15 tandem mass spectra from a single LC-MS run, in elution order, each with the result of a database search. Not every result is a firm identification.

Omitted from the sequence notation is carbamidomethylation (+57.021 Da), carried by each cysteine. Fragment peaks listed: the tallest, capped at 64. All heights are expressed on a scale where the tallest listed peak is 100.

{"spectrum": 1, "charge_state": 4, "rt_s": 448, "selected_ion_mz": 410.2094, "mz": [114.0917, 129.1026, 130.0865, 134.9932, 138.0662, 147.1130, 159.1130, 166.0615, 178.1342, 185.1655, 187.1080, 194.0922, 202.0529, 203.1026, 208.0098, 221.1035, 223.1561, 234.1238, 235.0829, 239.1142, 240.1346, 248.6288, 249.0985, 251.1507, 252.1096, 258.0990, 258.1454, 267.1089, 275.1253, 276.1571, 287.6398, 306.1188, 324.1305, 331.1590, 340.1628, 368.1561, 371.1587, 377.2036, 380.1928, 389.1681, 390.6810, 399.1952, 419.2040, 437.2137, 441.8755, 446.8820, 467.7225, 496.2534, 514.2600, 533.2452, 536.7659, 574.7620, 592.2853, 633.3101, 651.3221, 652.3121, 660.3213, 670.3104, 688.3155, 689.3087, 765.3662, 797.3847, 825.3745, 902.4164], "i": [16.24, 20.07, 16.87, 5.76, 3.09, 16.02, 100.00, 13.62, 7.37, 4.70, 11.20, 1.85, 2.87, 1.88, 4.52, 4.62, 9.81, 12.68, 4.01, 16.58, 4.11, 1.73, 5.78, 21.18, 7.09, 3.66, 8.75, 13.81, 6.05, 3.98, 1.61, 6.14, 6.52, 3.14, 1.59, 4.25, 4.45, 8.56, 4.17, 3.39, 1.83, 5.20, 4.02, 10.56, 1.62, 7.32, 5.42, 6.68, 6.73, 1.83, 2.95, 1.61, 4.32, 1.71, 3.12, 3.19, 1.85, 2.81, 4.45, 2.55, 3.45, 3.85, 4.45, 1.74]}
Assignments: y1+ = 147.1130; y2+ = 276.1571; y3++ = 187.1080; y6+ = 797.3847; y6++ = 399.1952; b3+ = 258.1454; b11++ = 633.3101; y1-H2O+ = 129.1026; y1-NH3+ = 130.0865; y6-NH3++ = 390.6810; b3-H2O+ = 240.1346
Assignment: ISGTEQKPNYFPEK
P(correct): 40%
Also possible: something unlisted (prob. 60%)

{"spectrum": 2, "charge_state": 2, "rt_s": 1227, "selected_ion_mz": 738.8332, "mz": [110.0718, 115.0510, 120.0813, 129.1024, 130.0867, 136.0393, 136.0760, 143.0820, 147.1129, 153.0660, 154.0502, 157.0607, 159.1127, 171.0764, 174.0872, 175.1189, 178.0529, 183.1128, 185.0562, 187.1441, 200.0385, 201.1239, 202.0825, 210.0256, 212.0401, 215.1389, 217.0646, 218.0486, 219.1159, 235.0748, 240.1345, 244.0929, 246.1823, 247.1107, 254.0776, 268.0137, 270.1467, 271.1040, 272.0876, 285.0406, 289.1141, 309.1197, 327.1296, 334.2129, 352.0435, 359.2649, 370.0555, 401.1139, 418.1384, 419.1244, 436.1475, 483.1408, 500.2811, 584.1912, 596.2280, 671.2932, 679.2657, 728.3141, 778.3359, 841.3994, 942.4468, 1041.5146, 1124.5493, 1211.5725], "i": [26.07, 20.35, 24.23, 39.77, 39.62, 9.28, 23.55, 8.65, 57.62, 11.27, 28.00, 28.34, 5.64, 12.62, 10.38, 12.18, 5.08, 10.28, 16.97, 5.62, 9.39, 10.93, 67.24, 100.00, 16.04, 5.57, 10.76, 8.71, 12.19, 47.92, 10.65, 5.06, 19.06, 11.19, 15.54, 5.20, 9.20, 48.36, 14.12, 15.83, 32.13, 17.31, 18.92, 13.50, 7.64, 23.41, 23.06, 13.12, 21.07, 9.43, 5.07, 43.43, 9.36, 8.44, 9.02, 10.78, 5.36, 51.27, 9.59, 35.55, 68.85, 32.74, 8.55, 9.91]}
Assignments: none made
Assignment: none found

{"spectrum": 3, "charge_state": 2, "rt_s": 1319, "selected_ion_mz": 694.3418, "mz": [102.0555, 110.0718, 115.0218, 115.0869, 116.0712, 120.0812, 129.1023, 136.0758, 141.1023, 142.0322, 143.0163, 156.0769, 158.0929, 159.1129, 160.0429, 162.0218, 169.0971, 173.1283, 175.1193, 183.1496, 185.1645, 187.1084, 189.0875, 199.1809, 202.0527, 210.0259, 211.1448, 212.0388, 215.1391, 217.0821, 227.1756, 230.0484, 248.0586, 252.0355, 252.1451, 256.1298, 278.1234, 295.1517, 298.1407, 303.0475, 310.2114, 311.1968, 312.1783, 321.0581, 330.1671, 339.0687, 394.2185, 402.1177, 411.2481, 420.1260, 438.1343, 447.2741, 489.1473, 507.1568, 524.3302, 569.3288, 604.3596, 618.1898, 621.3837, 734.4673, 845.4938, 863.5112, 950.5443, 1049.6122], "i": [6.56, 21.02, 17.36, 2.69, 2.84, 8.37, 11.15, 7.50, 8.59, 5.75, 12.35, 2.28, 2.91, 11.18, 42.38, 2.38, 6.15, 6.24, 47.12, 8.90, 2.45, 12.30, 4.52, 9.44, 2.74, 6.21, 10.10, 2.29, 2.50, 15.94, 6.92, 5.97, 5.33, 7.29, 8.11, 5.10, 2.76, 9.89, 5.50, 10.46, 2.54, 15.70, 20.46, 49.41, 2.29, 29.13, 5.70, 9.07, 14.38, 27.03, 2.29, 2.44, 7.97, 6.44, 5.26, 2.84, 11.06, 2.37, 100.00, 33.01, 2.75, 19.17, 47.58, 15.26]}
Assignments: none made
Assignment: no confident match

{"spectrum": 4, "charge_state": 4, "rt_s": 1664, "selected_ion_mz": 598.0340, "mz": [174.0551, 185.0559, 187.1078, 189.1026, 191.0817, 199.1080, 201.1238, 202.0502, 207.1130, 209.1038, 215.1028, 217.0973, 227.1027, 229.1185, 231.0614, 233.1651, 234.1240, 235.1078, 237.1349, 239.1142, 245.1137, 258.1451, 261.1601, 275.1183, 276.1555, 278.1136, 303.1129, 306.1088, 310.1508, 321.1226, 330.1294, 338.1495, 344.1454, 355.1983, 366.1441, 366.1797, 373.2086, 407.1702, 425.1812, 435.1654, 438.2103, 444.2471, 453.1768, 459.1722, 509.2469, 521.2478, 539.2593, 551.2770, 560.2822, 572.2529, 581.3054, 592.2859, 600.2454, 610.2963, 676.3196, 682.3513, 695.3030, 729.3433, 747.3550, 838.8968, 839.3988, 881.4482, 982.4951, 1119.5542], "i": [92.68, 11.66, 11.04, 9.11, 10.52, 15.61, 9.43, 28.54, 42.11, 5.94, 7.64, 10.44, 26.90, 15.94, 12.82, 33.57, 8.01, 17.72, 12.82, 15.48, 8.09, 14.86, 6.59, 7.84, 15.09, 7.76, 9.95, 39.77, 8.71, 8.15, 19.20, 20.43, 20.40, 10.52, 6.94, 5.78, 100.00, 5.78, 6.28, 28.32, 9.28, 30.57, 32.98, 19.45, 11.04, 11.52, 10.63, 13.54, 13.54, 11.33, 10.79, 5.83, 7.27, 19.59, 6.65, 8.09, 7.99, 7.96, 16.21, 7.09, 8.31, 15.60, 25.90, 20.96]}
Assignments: y2+ = 276.1555; y3+ = 373.2086; y3++ = 187.1078; y4+ = 444.2471; b2+ = 261.1601; y2-H2O+ = 258.1451; y3-H2O+ = 355.1983; a2+ = 233.1651
Assignment: FLFM(+15.99)ANGIM(+15.99)RNSELSSDAPEK
P(correct): 60%
Also possible: something unlisted (prob. 40%)

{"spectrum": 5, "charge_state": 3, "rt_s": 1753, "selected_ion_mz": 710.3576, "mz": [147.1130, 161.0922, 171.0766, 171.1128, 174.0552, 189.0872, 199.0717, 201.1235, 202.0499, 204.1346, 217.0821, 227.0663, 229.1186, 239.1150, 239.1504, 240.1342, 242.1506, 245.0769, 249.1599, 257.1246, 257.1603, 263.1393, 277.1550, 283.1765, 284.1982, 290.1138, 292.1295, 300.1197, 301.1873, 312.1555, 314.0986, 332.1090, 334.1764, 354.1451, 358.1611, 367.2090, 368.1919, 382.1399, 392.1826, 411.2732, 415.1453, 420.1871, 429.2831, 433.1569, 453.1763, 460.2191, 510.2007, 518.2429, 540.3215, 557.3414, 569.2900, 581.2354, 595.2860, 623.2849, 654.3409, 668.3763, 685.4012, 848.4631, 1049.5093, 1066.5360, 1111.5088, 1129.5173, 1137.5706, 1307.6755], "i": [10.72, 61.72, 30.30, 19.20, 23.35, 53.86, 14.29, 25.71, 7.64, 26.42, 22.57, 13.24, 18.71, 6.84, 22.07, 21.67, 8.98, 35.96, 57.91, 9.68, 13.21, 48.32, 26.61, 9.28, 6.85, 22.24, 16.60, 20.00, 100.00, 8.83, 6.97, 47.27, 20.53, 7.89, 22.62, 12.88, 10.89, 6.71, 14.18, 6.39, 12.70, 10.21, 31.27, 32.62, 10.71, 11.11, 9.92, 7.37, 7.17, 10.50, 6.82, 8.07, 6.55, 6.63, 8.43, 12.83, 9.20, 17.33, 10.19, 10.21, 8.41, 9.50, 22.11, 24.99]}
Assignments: none made
Assignment: unassigned

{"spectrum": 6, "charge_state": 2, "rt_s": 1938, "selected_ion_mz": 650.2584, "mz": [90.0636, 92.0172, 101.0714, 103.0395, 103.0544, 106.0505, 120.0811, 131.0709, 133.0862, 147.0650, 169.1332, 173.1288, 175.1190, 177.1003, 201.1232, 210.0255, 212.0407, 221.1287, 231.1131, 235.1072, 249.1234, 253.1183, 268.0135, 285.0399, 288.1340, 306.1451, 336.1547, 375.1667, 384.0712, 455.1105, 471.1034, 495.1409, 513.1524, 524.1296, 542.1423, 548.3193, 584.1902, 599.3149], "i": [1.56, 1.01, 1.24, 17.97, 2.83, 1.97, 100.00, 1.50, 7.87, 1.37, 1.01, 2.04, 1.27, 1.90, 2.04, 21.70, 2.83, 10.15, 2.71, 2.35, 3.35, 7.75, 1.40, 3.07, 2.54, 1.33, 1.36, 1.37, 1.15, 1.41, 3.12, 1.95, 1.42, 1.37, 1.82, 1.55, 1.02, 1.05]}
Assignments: none made
Assignment: no peptide assigned

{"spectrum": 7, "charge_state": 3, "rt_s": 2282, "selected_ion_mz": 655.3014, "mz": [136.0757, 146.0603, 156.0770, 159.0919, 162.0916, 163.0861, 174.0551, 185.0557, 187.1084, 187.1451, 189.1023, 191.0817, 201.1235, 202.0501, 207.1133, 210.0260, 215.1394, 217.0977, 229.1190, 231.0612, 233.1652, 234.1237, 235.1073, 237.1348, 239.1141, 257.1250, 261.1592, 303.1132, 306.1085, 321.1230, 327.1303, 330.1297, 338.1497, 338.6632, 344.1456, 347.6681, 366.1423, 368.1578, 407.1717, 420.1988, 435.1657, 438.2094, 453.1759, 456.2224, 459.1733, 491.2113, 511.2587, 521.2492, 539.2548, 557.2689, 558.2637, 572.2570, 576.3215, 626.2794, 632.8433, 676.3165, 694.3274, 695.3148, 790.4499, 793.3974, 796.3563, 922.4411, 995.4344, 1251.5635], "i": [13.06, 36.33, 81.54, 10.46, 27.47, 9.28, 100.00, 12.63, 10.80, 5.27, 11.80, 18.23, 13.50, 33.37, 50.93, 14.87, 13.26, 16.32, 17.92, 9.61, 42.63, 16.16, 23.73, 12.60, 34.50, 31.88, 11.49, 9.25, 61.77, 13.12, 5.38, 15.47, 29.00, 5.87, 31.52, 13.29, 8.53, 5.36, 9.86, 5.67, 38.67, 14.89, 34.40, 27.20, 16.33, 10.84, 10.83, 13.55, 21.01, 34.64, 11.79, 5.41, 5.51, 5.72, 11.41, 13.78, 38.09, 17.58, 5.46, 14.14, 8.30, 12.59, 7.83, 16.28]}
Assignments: none made
Assignment: none found

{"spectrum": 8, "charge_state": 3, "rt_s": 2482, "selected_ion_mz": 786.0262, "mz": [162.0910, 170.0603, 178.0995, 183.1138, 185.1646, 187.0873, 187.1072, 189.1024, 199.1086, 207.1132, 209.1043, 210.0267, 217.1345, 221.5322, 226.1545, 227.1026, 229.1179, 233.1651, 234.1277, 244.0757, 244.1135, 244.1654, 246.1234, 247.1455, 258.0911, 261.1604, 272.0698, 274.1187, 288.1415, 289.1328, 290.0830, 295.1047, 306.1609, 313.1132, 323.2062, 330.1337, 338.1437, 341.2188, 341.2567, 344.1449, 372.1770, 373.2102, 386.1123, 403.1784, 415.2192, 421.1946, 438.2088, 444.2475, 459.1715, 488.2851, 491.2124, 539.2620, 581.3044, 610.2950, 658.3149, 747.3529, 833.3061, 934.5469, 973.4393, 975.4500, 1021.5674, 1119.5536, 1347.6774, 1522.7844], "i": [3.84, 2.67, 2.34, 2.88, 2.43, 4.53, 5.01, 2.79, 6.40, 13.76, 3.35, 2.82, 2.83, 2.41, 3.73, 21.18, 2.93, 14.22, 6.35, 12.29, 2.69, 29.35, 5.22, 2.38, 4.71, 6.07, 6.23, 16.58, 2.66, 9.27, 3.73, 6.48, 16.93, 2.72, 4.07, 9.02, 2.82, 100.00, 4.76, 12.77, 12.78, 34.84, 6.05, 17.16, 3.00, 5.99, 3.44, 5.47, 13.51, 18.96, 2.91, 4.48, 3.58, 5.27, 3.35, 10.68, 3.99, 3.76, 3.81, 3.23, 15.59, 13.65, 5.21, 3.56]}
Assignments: none made
Assignment: unknown

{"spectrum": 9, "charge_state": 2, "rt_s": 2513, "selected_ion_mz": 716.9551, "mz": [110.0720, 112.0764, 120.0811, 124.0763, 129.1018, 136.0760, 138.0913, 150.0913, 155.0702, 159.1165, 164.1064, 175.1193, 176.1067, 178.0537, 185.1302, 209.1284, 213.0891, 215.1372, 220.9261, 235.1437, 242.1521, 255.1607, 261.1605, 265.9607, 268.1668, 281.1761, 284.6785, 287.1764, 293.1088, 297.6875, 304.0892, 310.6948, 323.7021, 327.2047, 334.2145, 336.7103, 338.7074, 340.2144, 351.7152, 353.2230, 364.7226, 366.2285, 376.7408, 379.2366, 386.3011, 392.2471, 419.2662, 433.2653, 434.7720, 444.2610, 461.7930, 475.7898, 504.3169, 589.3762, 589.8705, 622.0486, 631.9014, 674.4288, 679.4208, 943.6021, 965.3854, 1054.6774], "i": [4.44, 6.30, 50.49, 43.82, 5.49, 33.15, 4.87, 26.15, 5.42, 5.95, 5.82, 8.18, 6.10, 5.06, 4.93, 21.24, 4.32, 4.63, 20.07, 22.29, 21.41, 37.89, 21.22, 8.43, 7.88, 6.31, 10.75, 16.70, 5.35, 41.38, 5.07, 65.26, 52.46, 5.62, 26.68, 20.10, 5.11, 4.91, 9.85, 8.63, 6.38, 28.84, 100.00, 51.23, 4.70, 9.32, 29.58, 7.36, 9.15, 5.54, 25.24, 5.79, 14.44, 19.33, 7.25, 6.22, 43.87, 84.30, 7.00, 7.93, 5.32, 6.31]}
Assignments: none made
Assignment: unassigned

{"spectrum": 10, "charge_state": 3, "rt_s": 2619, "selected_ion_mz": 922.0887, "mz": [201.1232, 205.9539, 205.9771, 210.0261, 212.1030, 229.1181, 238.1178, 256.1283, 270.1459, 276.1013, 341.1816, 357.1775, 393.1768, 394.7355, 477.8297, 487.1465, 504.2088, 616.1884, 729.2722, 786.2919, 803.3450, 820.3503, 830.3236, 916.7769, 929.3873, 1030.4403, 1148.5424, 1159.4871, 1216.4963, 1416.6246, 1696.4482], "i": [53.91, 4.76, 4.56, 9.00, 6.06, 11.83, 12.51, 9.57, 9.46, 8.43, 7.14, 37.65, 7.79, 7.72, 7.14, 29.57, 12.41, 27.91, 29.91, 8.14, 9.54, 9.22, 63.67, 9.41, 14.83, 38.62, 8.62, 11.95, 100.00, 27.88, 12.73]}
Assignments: none made
Assignment: not identified

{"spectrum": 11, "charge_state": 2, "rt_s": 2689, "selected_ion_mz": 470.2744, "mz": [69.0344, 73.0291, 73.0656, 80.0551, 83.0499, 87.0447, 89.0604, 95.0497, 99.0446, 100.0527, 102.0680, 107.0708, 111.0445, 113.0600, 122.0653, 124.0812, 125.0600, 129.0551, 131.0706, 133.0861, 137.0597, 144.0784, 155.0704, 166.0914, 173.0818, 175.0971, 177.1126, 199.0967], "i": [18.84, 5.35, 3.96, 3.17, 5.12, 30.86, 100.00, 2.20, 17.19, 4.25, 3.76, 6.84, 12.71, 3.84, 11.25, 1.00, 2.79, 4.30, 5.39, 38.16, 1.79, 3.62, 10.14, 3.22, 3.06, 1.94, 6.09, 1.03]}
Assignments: none made
Assignment: unassigned

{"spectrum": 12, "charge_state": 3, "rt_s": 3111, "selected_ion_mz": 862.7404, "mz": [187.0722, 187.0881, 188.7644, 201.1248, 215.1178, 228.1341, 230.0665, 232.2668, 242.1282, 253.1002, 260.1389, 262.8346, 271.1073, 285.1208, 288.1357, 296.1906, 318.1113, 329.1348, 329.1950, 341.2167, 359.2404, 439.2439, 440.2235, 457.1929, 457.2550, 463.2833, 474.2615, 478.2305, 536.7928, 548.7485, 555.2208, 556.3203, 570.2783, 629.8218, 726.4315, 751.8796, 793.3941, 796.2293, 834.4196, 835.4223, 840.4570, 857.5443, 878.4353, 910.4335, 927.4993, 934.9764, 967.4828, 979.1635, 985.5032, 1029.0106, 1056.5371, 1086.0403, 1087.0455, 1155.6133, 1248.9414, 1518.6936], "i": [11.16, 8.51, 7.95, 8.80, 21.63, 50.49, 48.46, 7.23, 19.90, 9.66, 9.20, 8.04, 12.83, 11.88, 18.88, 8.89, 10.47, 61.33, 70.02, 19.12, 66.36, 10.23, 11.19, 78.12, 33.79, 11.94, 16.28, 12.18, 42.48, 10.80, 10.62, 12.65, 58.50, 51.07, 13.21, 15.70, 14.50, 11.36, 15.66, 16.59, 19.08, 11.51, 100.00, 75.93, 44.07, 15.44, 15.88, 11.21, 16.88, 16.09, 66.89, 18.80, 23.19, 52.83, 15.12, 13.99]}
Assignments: y3+ = 359.2404; y4+ = 474.2615; y9++ = 536.7928; y11++ = 629.8218; y13++ = 751.8796; b2+ = 288.1357; y6-NH3+ = 726.4315; a2+ = 260.1389
Assignment: WTNSTISM(+15.99)M(+15.99)MLGEAEEIRDIAR
P(correct): 70%
Also possible: WTNSTISM(+15.99)MM(+15.99)LGEAEEIRDIAR (prob. 10%); WTNSTISMM(+15.99)M(+15.99)LGEAEEIRDIAR (prob. 10%)

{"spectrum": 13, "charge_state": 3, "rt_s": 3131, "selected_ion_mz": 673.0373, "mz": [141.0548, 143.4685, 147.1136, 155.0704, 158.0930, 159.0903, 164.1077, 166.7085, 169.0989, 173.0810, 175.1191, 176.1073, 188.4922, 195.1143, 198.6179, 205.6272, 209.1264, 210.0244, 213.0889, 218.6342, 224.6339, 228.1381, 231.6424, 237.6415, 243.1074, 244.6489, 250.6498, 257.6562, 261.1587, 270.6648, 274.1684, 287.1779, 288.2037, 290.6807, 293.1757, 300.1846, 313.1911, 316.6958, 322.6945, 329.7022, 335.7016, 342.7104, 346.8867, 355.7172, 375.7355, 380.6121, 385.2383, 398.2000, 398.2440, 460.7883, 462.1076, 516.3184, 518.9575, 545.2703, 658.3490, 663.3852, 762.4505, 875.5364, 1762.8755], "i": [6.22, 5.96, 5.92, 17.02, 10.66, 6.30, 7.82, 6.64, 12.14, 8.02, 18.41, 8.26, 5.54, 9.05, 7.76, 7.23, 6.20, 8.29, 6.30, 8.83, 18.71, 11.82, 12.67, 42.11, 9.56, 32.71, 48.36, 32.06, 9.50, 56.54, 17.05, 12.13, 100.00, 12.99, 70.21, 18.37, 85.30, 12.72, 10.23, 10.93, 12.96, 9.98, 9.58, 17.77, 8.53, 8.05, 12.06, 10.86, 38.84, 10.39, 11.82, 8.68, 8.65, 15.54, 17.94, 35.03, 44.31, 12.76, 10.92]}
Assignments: y1+ = 175.1191; y2+ = 288.2037; y4+ = 516.3184; y5+ = 663.3852; y6+ = 762.4505; y7+ = 875.5364; b5+ = 545.2703; b6+ = 658.3490; y1-NH3+ = 158.0930
Assignment: FPTQAIQNNQLVFLDLR
P(correct): 99%

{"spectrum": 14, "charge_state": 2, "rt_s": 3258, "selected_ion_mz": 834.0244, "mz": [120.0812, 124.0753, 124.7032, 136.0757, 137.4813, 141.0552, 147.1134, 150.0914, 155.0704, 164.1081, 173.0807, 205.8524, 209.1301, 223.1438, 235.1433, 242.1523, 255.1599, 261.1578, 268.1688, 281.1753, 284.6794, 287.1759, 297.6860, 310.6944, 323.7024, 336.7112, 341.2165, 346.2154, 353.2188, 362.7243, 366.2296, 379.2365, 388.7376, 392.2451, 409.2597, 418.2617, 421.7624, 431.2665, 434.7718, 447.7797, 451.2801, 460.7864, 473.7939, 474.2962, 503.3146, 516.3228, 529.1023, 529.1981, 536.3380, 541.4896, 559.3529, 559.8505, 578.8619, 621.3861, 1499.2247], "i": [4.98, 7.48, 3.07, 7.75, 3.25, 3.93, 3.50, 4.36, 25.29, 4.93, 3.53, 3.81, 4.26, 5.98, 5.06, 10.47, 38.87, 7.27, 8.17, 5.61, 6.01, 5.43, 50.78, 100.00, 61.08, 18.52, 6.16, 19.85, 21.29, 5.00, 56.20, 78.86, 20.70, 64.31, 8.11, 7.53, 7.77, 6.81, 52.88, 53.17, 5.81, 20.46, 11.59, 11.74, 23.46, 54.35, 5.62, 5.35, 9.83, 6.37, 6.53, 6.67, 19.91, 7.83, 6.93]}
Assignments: none made
Assignment: not identified

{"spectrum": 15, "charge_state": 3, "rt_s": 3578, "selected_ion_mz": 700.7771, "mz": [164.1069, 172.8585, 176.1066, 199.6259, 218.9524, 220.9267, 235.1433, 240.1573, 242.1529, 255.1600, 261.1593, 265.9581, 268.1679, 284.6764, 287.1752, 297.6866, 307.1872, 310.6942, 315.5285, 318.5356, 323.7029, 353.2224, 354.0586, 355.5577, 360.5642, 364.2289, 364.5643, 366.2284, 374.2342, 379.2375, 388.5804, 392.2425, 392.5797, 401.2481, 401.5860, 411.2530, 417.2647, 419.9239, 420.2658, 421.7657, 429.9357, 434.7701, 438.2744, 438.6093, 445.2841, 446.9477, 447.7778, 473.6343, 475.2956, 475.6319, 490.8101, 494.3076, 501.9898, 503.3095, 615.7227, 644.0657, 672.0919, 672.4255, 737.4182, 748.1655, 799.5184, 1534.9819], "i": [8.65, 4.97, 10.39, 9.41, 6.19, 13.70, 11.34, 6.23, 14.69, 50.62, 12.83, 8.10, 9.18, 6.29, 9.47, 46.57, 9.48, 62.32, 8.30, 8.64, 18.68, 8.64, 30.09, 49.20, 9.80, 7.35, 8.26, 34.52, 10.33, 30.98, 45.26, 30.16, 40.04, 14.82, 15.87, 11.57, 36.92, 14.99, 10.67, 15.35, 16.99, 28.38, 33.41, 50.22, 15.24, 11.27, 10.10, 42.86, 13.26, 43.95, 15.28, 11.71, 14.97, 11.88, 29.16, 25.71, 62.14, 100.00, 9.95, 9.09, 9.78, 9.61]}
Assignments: none made
Assignment: not identified

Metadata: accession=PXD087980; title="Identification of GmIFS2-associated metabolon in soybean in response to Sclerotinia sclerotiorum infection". Taxon: Glycine max. The sample: strain: Williams 82; material: stem; genotype: GmIFS2-YFP transgenic; treatment: Sclerotinia sclerotiorum infection; extract: anti-GFP co-immunoprecipitation. Digestion: trypsin. Instrument used: Q Exactive.